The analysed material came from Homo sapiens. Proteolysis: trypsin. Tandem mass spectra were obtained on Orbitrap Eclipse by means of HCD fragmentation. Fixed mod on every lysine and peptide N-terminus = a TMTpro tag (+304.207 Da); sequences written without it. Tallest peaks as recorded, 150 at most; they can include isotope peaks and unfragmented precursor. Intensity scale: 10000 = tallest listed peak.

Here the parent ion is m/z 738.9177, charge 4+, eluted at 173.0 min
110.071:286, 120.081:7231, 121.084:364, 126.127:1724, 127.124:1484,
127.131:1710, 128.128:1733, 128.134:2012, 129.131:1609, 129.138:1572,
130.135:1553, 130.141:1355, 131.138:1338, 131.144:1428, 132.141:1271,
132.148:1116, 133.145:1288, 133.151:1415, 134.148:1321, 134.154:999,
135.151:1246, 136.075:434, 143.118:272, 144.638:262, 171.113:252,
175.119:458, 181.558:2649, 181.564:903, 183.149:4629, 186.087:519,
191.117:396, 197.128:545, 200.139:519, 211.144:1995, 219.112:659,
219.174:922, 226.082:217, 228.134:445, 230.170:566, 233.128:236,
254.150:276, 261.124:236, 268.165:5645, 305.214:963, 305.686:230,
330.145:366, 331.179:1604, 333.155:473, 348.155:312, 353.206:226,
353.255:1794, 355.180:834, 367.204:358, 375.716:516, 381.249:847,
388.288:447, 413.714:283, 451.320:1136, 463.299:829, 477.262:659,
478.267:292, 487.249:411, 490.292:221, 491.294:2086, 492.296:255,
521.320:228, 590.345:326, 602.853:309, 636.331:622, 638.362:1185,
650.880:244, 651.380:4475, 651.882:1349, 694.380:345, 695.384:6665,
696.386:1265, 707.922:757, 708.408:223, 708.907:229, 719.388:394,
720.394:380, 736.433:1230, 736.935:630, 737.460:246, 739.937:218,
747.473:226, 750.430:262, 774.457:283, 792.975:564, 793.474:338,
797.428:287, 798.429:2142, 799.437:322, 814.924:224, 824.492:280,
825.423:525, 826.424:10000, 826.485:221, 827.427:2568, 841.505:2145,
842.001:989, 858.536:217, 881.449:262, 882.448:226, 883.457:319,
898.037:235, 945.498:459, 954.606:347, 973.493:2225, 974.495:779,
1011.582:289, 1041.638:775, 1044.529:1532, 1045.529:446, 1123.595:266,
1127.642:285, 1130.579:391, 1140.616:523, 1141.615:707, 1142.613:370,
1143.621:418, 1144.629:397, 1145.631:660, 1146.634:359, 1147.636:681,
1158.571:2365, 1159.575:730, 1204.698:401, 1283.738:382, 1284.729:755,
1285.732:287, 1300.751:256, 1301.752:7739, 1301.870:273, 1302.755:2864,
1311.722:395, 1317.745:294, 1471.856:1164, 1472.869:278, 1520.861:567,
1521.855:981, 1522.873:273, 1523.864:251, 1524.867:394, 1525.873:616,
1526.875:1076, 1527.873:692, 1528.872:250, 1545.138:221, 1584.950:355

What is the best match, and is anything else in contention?
* WFGMFANLPIGIPYSISFKR, 99%

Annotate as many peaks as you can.
mz,ion
120.081,immonium F
121.084,immonium F 13C
126.127,reporter
127.124,reporter
127.131,reporter
128.128,reporter
128.134,reporter
129.131,reporter
129.138,reporter
130.135,reporter
130.141,reporter
131.138,reporter
131.144,reporter
132.141,reporter
132.148,reporter
133.145,reporter
133.151,reporter
134.148,reporter
134.154,reporter
135.151,reporter
136.075,immonium Y
143.118,internal IG-CO
171.113,internal IG
175.119,y1+
183.149,internal LP-CO
186.087,internal AN
191.117,internal FA-CO
200.139,internal NL-CO
211.144,internal LP
219.112,internal FA
228.134,internal NL
233.128,internal PY-CO
261.124,internal PY
268.165,internal PIG
305.214,cleaved tag
330.145,internal PYS-H2O
333.155,internal FAN
348.155,internal PYS
381.249,internal LPIG
463.299,a1+
491.294,b1+
492.296,b1+ 13C
521.320,y6++
602.853,y7++
638.362,b2+
651.380,y8++
651.882,y8++ 13C
695.384,b3+
696.386,b3+ 13C
707.922,y9++
736.433,y10++
736.935,y10++ 13C
792.975,y11++
793.474,y11++ 13C
798.429,a4+
799.437,a4+ 13C
824.492,y4-NH3+
826.424,b4+
827.427,b4+ 13C
841.505,y12++
842.001,y12++ 13C
898.037,y13++
945.498,a5+
954.606,y5+
973.493,b5+
974.495,b5+ 13C
1041.638,y6+
1044.529,b6+
1045.529,b6+ 13C
1130.579,a7+
1158.571,b7+
1159.575,b7+ 13C
1204.698,y7+
1283.738,y8-H2O+
1284.729,y8-NH3+
1285.732,y8-NH3+ 13C
1301.752,y8+
1302.755,y8+ 13C
1471.856,y10+
1472.869,y10+ 13C
1584.950,y11+

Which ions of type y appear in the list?
y1, y5, y6, y7, y8, y9, y10, y11, y12 and y13.

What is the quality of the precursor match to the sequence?
By calculation the m/z is 738.9168, which means an error of +1.2 ppm.

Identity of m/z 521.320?
Peak m/z 521.320 -> y6++: the last 6 residues (SISFKR), charge 2+.